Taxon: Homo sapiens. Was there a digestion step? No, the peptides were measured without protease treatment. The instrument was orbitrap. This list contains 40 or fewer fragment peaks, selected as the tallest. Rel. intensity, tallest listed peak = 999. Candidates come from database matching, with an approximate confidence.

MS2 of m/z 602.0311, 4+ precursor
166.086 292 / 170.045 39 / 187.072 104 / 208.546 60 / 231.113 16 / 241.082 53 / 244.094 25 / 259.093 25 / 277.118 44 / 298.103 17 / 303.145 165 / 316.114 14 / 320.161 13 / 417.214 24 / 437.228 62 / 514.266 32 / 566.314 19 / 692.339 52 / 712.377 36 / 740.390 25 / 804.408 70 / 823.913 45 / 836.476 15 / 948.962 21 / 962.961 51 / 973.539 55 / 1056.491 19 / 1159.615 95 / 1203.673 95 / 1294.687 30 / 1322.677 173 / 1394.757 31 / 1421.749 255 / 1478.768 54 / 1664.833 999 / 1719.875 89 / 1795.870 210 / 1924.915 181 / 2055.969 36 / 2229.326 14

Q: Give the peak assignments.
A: b14 = 1664.833, y1 = 166.086, b11 = 1421.749, b15 = 1795.870, b16 = 1924.915, b10 = 1322.677, int(GE) = 187.072, b9 = 1159.615, b13^2+ = 804.408, b8 = 973.539, b12 = 1478.768, int(EE-H2O) = 241.082, b16^2+ = 962.961, b14-H2O^2+ = 823.913, y2-H2O = 277.118, a10 = 1294.687, int(EE) = 259.093, int(GEG) = 244.094, int(EEG-H2O) = 298.103, b7 = 836.476, int(EEG) = 316.114, int(YVG) = 320.161

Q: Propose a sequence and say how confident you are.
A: YAKRAFVHWYVGEGMEEGEF [confident, 99%]

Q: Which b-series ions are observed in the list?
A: b7, b8, b9, b10, b11, b12, b13, b14, b15 and b16.

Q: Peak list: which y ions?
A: y1.

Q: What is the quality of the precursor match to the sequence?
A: Against the calculated m/z of 602.0309, the error is +0.3 ppm.